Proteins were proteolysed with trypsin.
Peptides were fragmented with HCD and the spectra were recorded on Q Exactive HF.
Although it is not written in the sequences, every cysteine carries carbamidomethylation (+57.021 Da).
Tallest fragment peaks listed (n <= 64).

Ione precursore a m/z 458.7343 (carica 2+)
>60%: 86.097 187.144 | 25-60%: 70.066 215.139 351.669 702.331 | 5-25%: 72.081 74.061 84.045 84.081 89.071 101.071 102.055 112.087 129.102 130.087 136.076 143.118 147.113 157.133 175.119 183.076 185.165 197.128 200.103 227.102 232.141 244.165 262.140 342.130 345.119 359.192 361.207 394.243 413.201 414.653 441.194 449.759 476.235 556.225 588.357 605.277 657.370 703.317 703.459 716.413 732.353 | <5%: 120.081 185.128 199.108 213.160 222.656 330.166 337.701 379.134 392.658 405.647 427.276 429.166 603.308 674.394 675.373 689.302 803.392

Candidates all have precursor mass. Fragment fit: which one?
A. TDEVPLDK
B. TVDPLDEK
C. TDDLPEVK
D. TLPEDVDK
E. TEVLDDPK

Answer: D
Matched fragment ions of the b and y series: 2 for A, 2 for B, 1 for C, 8 for D and 4 for E.

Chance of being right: 99%
Peaks accounted for: {"70.066": "immonium P", "72.081": "immonium V", "74.061": "a1", "84.045": "immonium E-H2O", "84.081": "immonium K-NH3", "86.097": "immonium L/I", "102.055": "immonium E", "129.102": "y1-H2O", "130.087": "y1-NH3", "147.113": "y1", "187.144": "a2", "197.128": "b2-H2O", "199.108": "int PE-CO", "215.139": "b2", "227.102": "int PE", "262.140": "y2", "342.130": "int PED", "351.669": "y6++", "361.207": "y3", "441.194": "int PEDV", "476.235": "y4", "556.225": "int PEDVD", "605.277": "y5", "702.331": "y6"}